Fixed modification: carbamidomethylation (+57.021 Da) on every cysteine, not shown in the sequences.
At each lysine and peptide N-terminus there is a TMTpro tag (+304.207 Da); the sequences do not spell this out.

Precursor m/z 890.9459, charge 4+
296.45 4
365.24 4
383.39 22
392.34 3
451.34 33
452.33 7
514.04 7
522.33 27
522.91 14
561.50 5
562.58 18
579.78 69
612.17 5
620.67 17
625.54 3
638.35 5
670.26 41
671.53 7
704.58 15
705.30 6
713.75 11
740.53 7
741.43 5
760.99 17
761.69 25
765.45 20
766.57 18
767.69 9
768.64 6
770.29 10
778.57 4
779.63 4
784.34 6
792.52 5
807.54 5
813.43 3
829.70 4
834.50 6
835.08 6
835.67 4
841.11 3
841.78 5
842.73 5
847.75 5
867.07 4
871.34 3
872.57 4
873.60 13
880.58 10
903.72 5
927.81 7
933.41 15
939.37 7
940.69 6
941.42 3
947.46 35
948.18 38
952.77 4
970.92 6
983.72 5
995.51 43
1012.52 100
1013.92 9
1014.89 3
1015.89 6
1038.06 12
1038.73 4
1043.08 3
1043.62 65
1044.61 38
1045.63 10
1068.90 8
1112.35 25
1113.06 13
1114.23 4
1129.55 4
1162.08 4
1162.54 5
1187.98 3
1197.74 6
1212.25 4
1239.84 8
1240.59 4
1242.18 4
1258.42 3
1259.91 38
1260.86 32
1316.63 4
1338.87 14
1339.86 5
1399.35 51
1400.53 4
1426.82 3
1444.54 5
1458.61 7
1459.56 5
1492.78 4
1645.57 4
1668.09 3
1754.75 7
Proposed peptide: SFVQNYPVVSIEDPFDQD[Dehydrated]DWGAWQK
How sure: doubtful
Other candidates: SFVQNYPVVSIEDPFD[Dehydrated]QDDWGAWQK - doubtful; SFVQNYPVVSIEDPFDQDD[Dehydrated]WGAWQK - doubtful
From protein: Alpha-enolase (Eno1, P17182) | Protein positions: 282-306 | Protein's organism: Mus musculus
Labelled peaks for the leading candidate: y_3^2 383.39; b_1 392.34; y_1 451.34; y_1 iso1 452.33; b_6^2 or b_2-NH3 522.33; y_2-H2O 561.50; y_2-NH3 562.58; y_2 579.78; b_8^2 or b_3-H2O 620.67; b_3 638.35; b_9^2 670.26; b_10^2 713.75; y_3 765.45; b_11^2 770.29; b_12^2 834.50; b_5 880.58; b_14^2 940.69; y_13^2 947.46; b_15^2 1013.92; b_6 1043.62; b_6 iso1 1044.61; y_16^2 1112.35; b_8 1239.84; y_19^2 1259.91; b_9 1338.87; b_9 iso1 1339.86; b_12 1668.09

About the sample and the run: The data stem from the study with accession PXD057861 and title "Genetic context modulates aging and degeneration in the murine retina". Biological source: Mus musculus. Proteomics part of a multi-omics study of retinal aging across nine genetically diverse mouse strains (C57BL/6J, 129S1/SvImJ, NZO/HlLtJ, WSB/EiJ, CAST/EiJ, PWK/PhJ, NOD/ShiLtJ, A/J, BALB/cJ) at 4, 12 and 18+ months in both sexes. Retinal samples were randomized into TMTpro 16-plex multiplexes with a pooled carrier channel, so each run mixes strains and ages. Sample details: material: retina; mixed conditions: nine mouse strains at 4, 12 and 18 months, both sexes, plus pooled carrier channel. Proteins were subjected to digestion with trypsin. The peptide ions were fragmented by CID; the mass spectrometer was Orbitrap Eclipse. Fragments were measured at unit resolution, so match them within 0.5 m/z.